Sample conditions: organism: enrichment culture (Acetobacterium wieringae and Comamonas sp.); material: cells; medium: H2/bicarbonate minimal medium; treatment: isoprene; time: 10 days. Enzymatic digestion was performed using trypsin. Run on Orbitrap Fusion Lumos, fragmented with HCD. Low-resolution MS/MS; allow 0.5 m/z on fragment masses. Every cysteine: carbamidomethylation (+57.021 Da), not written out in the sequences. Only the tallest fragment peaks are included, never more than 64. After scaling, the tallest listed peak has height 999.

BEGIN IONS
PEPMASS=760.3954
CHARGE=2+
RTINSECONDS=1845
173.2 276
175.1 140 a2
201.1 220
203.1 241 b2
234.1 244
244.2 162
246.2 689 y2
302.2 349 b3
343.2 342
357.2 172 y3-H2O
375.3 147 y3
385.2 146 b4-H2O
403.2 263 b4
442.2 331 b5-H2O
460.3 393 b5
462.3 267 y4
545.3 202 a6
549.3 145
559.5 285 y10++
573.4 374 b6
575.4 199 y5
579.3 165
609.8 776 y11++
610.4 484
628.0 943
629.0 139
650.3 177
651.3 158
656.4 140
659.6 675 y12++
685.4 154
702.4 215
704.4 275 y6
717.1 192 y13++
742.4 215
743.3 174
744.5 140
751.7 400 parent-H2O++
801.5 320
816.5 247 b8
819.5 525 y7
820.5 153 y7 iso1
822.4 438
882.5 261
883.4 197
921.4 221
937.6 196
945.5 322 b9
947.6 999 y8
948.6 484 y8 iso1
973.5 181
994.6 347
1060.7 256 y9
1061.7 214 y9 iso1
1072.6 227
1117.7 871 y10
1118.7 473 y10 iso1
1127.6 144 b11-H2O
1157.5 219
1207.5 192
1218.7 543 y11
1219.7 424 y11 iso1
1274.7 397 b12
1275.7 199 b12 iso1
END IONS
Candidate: SDVTGIKDELSEVK
Match confidence: 99%
PTMs: none
Formula: C64H110N16O26
Theoretical neutral mass: 1518.7777 Da
Precursor error: -1.0 ppm
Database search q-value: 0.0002